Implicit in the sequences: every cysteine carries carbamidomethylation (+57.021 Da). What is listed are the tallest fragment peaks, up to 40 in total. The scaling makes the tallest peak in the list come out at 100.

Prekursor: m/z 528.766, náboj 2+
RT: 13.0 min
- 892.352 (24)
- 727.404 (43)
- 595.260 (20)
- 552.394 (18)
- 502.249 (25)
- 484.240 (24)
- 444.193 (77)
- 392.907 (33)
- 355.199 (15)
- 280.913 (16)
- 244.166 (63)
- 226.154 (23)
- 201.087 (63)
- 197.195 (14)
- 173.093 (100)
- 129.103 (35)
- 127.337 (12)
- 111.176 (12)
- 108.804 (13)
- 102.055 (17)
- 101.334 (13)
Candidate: AEEPKEEPK
P(correct): 99%
PTMs: none
Molecular formula: C45H73N11O18
Theoretical neutral mass: 1055.5135 Da
Bonds covered: 4 of 8
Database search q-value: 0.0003
Measured neutral mass: 1055.517 Da
Stretches of unproven order: A1-E2, P4-K5, P8-K9
Ions assigned:
| m/z | ion |
|---|---|
| 173.09 | a(2) |
| 244.17 | y(2) |
| 201.09 | b(2) |
| 727.40 | y(6) |
| 129.10 | y(1)-H2O |
| 502.25 | y(4) |
| 484.24 | y(4)-H2O |
| 226.15 | y(2)-H2O |
| 102.06 | immonium E |
| 355.20 | y(3)-H2O |

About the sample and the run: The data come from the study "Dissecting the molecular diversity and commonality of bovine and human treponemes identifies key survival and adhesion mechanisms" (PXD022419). The sample: material: cell pellet. Enzyme: trypsin. The data come from Q Exactive.